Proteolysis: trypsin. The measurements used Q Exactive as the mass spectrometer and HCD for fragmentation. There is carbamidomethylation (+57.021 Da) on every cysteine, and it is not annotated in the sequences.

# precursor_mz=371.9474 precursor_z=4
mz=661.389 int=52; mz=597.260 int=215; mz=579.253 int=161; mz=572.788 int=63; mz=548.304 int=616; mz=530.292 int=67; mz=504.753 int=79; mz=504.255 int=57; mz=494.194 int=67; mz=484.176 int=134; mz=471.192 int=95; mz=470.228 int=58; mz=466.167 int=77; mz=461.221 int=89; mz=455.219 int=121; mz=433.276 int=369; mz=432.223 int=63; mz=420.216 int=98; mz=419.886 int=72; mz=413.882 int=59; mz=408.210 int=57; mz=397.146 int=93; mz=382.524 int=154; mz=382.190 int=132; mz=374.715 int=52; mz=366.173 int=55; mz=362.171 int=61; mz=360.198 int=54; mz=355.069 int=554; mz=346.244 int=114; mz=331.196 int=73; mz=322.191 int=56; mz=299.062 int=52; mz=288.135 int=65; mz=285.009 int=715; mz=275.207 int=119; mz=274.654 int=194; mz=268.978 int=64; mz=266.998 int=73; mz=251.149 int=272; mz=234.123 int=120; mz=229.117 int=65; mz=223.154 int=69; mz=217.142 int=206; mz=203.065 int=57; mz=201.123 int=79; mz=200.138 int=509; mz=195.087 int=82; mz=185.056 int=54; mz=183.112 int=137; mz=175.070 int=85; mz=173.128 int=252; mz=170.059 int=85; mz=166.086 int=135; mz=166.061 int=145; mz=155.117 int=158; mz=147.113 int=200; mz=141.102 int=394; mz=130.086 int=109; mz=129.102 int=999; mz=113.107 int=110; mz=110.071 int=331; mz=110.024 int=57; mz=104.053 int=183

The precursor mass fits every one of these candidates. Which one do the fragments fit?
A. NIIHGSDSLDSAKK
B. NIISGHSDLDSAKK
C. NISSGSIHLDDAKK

Candidate A. The b and y ion matches total 15 for A, 13 for B and 4 for C.

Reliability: 99%
Peak labels:
110.071: imm H
129.102: y1-H2O
130.086: y1-NH3
147.113: y1
200.138: a2
217.142: y4++
274.654: y5++
275.207: y2
322.191: y6-H2O++
331.196: y6++
346.244: y3
374.715: y7++
382.190: y11+++
382.524: y11+++ M+1
397.146: int. HGSD
419.886: y12+++
432.223: y8++
433.276: y4
504.255: y10++
530.292: y5-H2O
548.304: y5
572.788: y11++
661.389: y6